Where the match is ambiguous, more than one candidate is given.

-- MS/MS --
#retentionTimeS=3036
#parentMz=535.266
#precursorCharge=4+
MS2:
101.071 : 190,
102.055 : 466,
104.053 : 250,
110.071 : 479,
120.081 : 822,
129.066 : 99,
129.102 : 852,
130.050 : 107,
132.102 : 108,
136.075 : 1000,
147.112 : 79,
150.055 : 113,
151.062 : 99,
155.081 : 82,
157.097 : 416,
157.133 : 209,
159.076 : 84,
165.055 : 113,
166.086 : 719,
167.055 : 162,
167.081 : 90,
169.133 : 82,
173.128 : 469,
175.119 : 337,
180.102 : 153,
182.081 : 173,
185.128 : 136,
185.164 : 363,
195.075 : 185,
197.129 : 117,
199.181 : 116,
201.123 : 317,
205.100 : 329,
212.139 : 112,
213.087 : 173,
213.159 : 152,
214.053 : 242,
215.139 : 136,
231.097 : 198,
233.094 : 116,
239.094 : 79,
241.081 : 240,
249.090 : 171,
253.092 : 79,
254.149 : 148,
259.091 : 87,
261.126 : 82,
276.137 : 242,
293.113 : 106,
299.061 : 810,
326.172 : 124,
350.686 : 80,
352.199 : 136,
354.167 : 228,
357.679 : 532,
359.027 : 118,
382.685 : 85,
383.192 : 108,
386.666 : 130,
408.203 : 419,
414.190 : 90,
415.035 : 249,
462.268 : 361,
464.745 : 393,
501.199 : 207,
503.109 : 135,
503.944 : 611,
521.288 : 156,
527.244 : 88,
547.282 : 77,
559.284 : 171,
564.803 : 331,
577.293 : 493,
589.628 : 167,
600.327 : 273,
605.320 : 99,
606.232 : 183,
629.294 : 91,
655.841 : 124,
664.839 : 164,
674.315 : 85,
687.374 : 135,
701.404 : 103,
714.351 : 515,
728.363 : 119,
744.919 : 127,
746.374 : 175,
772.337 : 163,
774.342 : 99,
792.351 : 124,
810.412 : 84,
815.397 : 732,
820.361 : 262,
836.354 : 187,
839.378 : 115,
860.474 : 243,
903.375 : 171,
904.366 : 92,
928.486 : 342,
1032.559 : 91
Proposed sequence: EEIM[Oxidation]KYEASILTHDSSIR
Posterior probability: 99%
Molecular formula: C91H148N24O33S
Monoisotopic mass: 2137.0361 Da
Cleavages seen: 13 of 17
From protein: Fibrinogen gamma chain (FGG, P02679)
Residues: 117-134
Species: Homo sapiens
Neutral mass: 2137.035 Da
Residues whose order the peaks leave open: M4-K5, S15-I17
Assigned peaks:
136.075: imm Y
815.397: y7
357.679: y6^2+
714.351: y6
577.293: y5
110.071: imm H
102.055: a1
408.203: y7^2+
464.745: y8^2+
462.268: y4
928.486: y8
175.119: y1
564.803: y10^2+
600.327: y11^2+
104.053: imm M
241.081: b2-H2O
354.167: b3-H2O
501.199: b4-H2O
231.097: a2
746.374: y13^2+
559.284: y5-H2O
589.628: y15^3+
664.839: y12^2+
521.288: y9^2+
352.199: LTH internal
792.351: b6-H2O
655.841: y12-H2O^2+
629.294: b5-H2O
259.091: b2

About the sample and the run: Sample species: Homo sapiens. Experimental condition: material: ejaculated spermatozoa. Ions fragmented via HCD.